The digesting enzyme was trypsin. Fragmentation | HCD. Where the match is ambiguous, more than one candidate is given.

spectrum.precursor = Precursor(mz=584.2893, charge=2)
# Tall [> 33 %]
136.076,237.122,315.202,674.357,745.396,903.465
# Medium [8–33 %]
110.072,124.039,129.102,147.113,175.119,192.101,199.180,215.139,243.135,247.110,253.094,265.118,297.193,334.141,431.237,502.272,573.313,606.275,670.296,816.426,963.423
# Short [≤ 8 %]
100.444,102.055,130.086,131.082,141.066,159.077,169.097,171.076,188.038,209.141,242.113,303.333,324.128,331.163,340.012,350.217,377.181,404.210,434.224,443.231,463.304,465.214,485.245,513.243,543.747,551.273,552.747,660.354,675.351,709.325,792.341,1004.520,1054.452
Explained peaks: 175.119 -> y1; 431.237 -> y4; 502.272 -> y5; 573.313 -> y6; 674.357 -> y7; 745.396 -> y8; 816.426 -> y9; 903.465 -> y10; 1004.520 -> y11; 265.118 -> b2; 485.245 -> y5-NH3; 443.231 -> y10-H2O++; 247.110 -> b2-H2O; 334.141 -> b3-H2O; 237.122 -> a2; 131.082 -> SA-CO internal; 141.066 -> SA-H2O internal; 159.077 -> SA internal; 331.163 -> TSAA internal; 136.076 -> immonium Y
Best hit: YTSAATAAAANR
Confidence: very high
Also possible: none close
Mods: none
Chemical formula: C48H78N16O18
Monoisotopic mass: 1166.5680 Da
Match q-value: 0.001